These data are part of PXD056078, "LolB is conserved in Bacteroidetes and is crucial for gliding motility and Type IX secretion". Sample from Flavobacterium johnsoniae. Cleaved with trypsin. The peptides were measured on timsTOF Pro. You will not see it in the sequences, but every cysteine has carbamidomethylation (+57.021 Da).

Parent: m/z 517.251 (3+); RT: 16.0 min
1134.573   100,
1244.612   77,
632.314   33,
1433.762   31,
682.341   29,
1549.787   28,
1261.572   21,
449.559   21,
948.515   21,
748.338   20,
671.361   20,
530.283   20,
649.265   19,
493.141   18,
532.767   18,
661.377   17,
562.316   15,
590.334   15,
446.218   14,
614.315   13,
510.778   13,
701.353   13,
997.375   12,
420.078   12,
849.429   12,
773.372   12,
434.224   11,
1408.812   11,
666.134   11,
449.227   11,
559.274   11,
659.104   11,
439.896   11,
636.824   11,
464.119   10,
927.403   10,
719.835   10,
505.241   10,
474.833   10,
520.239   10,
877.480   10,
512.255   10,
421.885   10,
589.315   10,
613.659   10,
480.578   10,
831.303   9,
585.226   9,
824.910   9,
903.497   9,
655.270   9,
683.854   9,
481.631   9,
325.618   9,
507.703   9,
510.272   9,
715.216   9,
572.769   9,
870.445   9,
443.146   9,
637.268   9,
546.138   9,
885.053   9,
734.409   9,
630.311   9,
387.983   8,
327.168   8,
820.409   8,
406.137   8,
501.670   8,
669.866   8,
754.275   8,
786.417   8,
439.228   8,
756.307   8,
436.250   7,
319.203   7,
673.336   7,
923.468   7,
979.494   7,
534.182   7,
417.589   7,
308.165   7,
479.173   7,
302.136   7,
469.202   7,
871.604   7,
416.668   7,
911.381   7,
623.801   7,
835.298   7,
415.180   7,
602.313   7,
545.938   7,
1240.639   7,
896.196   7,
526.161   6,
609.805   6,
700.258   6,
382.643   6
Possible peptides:
* DATQN[Deamidated]AATDVKDATK (prob. 75%)
* DATQ[Deamidated]NAATDVKDATK (prob. 20%)
The peaks do not settle the modification site.
Protein match: Late embryogenesis abundant protein (SAMN05444388_101126, A0A1M6RQP1)
Residues: 66-80
Species: Flavobacterium johnsoniae
Measured neutral mass: 1548.731 Da
Annotated peaks under the best match: 319.203 -> y3 | 434.224 -> y4 | 439.228 -> y8++ | 510.272 -> y10++ | 559.274 -> y11-NH3++ | 562.316 -> y5 | 585.226 -> b6-NH3 | 655.270 -> b7-H2O | 661.377 -> y6 | 673.336 -> y13-H2O++ | 682.341 -> y13++ | 756.307 -> b8-H2O | 877.480 -> y8 | 948.515 -> y9 | 1134.573 -> y11 | 1244.612 -> y12-H2O